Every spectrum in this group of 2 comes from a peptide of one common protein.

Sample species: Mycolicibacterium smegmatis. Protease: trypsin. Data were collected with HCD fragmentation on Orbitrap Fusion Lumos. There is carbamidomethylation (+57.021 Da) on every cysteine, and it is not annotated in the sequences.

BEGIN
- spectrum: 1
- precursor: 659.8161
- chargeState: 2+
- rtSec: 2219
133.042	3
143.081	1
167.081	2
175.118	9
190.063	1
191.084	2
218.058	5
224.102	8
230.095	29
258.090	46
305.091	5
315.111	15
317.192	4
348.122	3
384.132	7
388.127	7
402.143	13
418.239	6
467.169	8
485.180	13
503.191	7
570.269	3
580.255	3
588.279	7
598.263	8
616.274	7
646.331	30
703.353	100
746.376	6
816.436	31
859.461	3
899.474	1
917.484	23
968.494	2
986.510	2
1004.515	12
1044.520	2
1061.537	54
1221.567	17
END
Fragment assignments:
ion	m/z
imm. C(cam)	133.042
int(AA)	143.081
y1	175.118
int(CG-CO)	190.063
int(CG)	218.058
a2	230.095
b2	258.090
int(CGS)	305.091
b3	315.111
y3	317.192
b4-H2O	384.132
b4	402.143
y4	418.239
b5-H2O	485.180
b5	503.191
a6	588.279
b6-H2O	598.263
b6	616.274
y6	646.331
y7	703.353
y8	816.436
y9-H2O	899.474
y9	917.484
y10-H2O	986.510
y10	1004.515
y11	1061.537
y12	1221.567
Peptide call: PCGSTIGPMTAAR, 0.99

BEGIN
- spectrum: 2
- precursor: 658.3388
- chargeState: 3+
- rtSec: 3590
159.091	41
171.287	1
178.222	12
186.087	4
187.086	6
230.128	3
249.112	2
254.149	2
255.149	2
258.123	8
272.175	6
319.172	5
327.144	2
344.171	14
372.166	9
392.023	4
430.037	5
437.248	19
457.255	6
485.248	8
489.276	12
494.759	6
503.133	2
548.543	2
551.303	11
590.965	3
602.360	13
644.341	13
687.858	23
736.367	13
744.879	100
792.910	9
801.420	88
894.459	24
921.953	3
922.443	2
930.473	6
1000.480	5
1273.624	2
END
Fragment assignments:
ion	m/z
imm. W	159.091
b3	186.087
int(AW-CO)	230.128
int(AW)	258.123
y3	319.172
a4	344.171
b4	372.166
y8²⁺	437.248
a5	457.255
b5	485.248
y5	489.276
y9²⁺	494.759
y10²⁺	551.303
y6	602.360
y11²⁺	644.341
y12²⁺	687.858
y13-NH3²⁺	736.367
y13²⁺	744.879
y14-NH3²⁺	792.910
y14²⁺	801.420
y15²⁺	894.459
Peptide call: GGAWLNSWLDRDLGISGR, 0.99

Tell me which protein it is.
Probable M18 family aminopeptidase 2 (apeB, I7FLC6).

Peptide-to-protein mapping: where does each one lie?
GGAWLNSWLDRDLGISGR (104-121), PCGSTIGPMTAAR (368-380).

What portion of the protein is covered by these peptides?
7% coverage, from 31 of 421 residues.